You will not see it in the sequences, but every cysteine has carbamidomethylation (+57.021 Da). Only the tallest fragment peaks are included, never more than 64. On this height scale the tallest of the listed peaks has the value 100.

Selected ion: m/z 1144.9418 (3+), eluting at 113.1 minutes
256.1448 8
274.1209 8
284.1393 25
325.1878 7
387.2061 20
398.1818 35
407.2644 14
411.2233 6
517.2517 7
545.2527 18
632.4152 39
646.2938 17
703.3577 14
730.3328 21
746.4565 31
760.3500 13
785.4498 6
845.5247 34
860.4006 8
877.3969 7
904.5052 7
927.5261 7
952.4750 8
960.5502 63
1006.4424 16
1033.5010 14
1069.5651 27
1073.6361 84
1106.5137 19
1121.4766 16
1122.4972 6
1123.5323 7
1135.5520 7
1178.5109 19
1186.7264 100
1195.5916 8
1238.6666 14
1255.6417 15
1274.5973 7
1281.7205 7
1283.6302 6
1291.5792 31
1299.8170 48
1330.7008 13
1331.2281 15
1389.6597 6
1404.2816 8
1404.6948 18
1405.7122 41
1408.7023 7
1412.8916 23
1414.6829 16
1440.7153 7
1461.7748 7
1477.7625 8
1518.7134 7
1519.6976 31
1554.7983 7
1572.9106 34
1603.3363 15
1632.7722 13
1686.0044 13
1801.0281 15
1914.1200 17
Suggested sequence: NIPWNFGQ[+0.9840]FEDGILDICLILLDVNPKFLK
Certainty: 40%
Could also be: NIPWNFGQFEDGILDICLILLDVNPKFLK via the M+1 peak (25%); NIPWN[+0.9840]FGQFEDGILDICLILLDVNPKFLK (25%)
Protein match: Protein-glutamine gamma-glutamyltransferase 2 (TGM2, P21980)
Protein positions: 177-205
Fragment matches (top candidate):
mz,ion
1186.7264,y10+
1073.6361,y9+
960.5502,y8+
1299.8170,y11+
632.4152,y5+
398.1818,PWN internal
845.5247,y7+
1572.9106,y13+
746.4565,y6+
1519.6976,b13+
284.1393,PW internal
1412.8916,y12+
387.2061,ICL internal
545.2527,PWNF internal
1914.1200,y16+
1603.3363,y27++
1801.0281,y15+
1331.2281,y23++
407.2644,y3+
1686.0044,y14+
1632.7722,b14+
274.1209,IC internal
256.1448,PW-CO internal
1554.7983,y26++
1461.7748,y25++
325.1878,b3+

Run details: The biological material was derived from Homo sapiens. Experimental condition: material: lung tissue; clinical group: lung adenocarcinoma tumor; method: nanoLC-MS/MS, Q Exactive Plus, data-dependent, label-free. Peptides were generated by digestion with trypsin. The technique used to fragment the peptides was HCD.